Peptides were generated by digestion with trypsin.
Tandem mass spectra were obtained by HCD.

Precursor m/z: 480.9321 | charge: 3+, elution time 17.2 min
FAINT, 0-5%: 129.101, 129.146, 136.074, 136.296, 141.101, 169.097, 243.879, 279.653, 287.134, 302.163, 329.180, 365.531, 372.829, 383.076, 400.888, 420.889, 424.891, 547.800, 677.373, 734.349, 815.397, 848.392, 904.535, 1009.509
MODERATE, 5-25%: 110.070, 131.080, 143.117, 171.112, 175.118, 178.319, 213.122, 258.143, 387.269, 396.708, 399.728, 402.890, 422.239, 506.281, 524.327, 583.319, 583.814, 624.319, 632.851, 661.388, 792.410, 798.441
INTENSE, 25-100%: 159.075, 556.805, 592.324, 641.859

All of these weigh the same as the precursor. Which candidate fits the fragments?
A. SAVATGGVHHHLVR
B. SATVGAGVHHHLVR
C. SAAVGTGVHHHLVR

A - SAVATGGVHHHLVR. Totals of matched b and y ions: 14 for A, 9 for B and 11 for C.

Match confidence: 0.99
Annotated peaks: 592.324 [y11^2+], 556.805 [y10^2+], 641.859 [y12^2+], 159.075 [b2], 506.281 [y9^2+], 131.080 [a2], 583.319 [y11-H2O^2+], 661.388 [y5], 632.851 [y12-H2O^2+], 399.728 [y6^2+], 258.143 [b3], 524.327 [y4], 175.118 [y1], 798.441 [y6], 387.269 [y3], 143.117 [int AV-CO], 171.112 [int AV], 583.814 [y11-NH3^2+], 110.070 [immonium H], 677.373 [y13^2+], 547.800 [y10-H2O^2+], 287.134 [int ATGG], 329.180 [b4]